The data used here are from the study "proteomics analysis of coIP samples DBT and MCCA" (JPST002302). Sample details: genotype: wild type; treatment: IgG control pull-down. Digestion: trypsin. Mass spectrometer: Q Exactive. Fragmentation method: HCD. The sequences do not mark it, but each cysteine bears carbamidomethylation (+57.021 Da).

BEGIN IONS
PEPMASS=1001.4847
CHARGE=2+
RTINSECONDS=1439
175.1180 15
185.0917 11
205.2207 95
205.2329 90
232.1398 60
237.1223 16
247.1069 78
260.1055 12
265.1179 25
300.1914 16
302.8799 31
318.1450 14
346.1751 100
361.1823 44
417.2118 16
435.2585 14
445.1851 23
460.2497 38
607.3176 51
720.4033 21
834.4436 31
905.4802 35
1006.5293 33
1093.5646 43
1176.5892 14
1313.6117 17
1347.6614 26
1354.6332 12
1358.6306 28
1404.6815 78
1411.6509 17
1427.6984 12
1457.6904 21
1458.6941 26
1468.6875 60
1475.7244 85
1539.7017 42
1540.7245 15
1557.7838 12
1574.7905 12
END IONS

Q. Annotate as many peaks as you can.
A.
175.12,y1 +R
232.14,y2 +G
361.18,y3 +E
460.25,y4 +V
607.32,y5 +F
720.40,y6 +L
834.44,y7 +N
905.48,y8 +A
1006.53,y9 +T
1093.56,y10 +S
1354.63,y12 +NM(+15.99)
1411.65,y13 +G
1468.69,y14 +G
1539.70,y15 +A
265.12,b2 +YT
1176.59,y11-CH4SO
1347.66,y13-CH4SO
1404.68,y14-CH4SO
1475.72,y15-CH4SO
1574.79,y16-CH4SO
247.11,b2-H2O
346.18,b3-H2O
237.12,a2
300.19,int. TVV

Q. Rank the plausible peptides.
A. YTVVAGGNM(+15.99)STANLFVEGR
How sure: 99%